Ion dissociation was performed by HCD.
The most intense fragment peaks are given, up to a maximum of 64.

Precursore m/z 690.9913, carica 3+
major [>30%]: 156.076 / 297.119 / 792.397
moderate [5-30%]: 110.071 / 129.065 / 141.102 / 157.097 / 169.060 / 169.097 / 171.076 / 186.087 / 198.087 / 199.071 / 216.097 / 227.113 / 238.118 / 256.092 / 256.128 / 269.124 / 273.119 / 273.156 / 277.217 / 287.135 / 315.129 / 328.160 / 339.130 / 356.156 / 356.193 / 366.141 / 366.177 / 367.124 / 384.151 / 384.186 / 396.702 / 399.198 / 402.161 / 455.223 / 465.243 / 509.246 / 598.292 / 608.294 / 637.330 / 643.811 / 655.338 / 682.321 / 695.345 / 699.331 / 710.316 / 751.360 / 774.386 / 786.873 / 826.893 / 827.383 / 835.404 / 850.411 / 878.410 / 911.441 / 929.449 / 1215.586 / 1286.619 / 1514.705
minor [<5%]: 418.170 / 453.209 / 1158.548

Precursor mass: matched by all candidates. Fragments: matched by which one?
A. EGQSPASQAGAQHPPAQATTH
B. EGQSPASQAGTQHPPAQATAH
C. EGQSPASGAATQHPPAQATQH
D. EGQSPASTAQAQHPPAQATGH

Choice B, EGQSPASQAGTQHPPAQATAH.

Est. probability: 0.99
Explained peaks: 792.40 y8+, 156.08 y1+, 297.12 b3-H2O+, 186.09 GQ internal, 110.07 imm. H, 835.40 y17++, 384.15 b4-H2O+, 227.11 y2+, 315.13 b3+, 751.36 y15++, 169.06 b2-H2O+, 695.35 y7+, 396.70 y8++, 256.13 SPA internal, 328.16 y3+, 129.07 AG internal, 169.10 PA internal, 774.39 y8-H2O+, 384.19 QSPA internal, 216.10 QS internal, 1286.62 y13+, 238.12 SPA-H2O internal, 1215.59 y12+, 929.45 y9+, 455.22 PASQA internal, 699.33 y14-NH3++, 826.89 y17-NH3++, 786.87 y16++, 465.24 PPAQA internal, 198.09 QS-H2O internal, 287.14 a3+, 509.25 y5-H2O+, 399.20 y4+, 273.12 GQS internal, 402.16 b4+, 643.81 y13++, 911.44 y9-H2O+, 141.10 PA-CO internal, 598.29 y6+, 608.29 y12++